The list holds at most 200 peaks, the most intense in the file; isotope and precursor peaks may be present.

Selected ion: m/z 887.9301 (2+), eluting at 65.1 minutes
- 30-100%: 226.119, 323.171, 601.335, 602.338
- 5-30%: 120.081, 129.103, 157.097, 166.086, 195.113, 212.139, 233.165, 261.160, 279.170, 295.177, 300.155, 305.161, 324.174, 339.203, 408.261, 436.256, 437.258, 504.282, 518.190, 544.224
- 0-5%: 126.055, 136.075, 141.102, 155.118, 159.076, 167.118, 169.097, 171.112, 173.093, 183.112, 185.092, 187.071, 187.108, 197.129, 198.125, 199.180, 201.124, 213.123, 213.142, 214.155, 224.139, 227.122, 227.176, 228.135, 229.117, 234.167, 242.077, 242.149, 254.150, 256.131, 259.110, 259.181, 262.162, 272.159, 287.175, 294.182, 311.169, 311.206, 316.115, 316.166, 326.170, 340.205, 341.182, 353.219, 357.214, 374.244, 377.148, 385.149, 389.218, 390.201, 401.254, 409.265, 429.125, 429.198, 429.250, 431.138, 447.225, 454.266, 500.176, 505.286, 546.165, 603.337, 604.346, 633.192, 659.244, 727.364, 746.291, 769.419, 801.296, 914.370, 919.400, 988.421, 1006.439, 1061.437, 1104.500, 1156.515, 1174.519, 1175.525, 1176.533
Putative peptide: FILGEEDDSPAPPQLF
P(correct): 0.99
Alternatives: nothing close
Molecular formula: C82H119N17O27 | Calculated monoisotopic mass: 1773.8461 Da | Precursor mass error: -0.3 ppm | Matched intensity: 61% | Bond coverage: 8 of 15 | Taxon: Mus musculus | Neutral mass: 1773.846 Da | Termini: one end was not made by the enzyme | Order taken from the database: F1-I2, G4-D8, P10-A11, P13-Q14
What each peak is:
y5	601.34
internal PPQ	323.17
y5 isotope	602.34
internal PPQL	436.26
a2	233.17
immonium F	120.08
b2	261.16
y1	166.09
internal PQL	339.20
y4	504.28
y2	279.17
internal PPQ isotope	324.17
internal LGE	300.16
internal PPQL isotope	437.26
y5 2nd isotope	603.34
b11 isotope	1175.53
y3-H2O	389.22
internal LGEE	429.20
b11	1174.52
b9	1006.44
y4 isotope	505.29
internal PQL isotope	340.21
internal GEE	316.12
b9-H2O	988.42
y3-NH3	390.20
b11 2nd isotope	1176.53
b11-H2O	1156.52
b8	919.40
b2 isotope	262.16
b3	374.24
internal SPA	256.13
internal PAPPQL	604.35
y7	769.42
a2 isotope	234.17
internal GEED	431.14

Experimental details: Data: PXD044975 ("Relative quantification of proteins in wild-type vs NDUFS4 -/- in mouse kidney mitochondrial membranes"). Source organism: Mus musculus. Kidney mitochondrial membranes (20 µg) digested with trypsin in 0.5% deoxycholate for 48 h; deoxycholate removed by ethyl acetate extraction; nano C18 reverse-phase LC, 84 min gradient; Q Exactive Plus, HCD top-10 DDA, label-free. Conditions of this sample: material: kidney mitochondrial membranes; genotype: Ndufs4 knockout (-/-); health: Leigh syndrome model; time: age 4-5 weeks. Peptides were produced with trypsin as the protease. Fragmentation | HCD.